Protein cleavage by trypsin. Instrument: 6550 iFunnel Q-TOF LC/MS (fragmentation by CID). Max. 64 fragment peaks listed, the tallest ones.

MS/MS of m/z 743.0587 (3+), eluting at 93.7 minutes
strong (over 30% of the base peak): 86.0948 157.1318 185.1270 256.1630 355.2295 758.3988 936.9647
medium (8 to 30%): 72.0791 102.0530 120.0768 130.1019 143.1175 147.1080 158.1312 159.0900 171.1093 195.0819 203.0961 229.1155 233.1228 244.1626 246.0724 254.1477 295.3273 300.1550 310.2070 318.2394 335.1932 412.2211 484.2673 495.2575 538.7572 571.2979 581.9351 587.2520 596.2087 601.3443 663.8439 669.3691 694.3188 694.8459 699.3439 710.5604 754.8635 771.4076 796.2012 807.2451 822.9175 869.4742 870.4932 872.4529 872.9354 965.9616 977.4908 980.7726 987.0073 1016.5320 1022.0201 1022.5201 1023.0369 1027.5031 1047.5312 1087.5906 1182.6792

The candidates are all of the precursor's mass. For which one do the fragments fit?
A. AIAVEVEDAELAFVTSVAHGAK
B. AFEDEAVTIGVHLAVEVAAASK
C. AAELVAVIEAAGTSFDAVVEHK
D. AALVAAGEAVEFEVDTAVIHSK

Option A: AIAVEVEDAELAFVTSVAHGAK. Count of matched b and y ions: 15 for A, 0 for B, 2 for C and 3 for D.

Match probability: 99%
Peaks accounted for: 72.0791 = V immonium, 86.0948 = L/I immonium, 157.1318 = a2, 185.1270 = b2, 229.1155 = int(VE), 256.1630 = b3, 300.1550 = int(AVE), 335.1932 = y7++, 355.2295 = b4, 484.2673 = b5, 669.3691 = y7, 758.3988 = y15++, 822.9175 = y16++, 869.4742 = y9, 872.4529 = y17++, 936.9647 = y18++, 977.4908 = y19-H2O++, 1016.5320 = y10, 1022.0201 = y20++, 1022.5201 = y20++ isotope, 1027.5031 = b10, 1087.5906 = y11, 1182.6792 = y12-H2O